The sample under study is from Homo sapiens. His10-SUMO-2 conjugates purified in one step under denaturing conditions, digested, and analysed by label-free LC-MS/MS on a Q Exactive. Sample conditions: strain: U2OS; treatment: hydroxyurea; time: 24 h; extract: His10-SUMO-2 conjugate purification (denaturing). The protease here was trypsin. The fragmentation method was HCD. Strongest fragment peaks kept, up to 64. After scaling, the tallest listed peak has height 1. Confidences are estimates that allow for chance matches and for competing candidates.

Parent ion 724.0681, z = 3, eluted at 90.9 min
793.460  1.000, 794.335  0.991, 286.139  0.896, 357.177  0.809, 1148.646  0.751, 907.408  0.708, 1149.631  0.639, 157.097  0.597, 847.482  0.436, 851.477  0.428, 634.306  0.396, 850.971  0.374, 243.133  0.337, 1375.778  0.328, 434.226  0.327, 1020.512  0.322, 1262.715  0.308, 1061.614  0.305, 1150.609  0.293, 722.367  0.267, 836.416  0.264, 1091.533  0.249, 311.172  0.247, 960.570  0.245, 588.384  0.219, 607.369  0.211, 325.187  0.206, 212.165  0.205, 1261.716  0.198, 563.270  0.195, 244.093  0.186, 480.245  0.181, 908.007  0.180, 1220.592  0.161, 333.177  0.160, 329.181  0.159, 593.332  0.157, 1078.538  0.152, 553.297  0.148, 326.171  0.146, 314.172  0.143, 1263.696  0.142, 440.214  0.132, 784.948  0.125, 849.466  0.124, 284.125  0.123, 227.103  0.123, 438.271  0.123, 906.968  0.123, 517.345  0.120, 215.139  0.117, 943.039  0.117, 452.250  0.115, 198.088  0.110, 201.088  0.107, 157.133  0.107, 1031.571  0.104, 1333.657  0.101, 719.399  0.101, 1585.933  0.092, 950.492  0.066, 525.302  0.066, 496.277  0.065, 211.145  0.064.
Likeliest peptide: [+43.0058]-LEAIDPLNLSTIC[+57.0215]VATIRK
P(correct): 99%
Calculated mass: 2169.1827 Da; Precursor error: -0.1 ppm; Matched intensity: 48%; Taxon: Homo sapiens; Precursor neutral mass: 2169.182 Da; Stretches of unproven order: P6-L7, N8-L9, C13-V14, T16-K19
Ion assignments: y4+ at 517.345, y5+ at 588.384, y7+ at 847.482, y8+ at 960.570, y9+ at 1061.614, y10+ at 1148.646, y12+ at 1375.778, y14++ at 793.460, y15++ at 850.971, y17++ at 943.039, b1+ at 157.097, b2+ at 286.139, b3+ at 357.177, y14-NH3++ at 784.948, b4-H2O+ at 452.250, a3+ at 329.181, int EA at 201.088, int PL at 211.145, int TI at 215.139, int EAI at 314.172, int PLN at 325.187, int IDP at 326.171, int PLNL at 438.271, int DPLN at 440.214, int PLNLS at 525.302, y15++ isotope at 851.477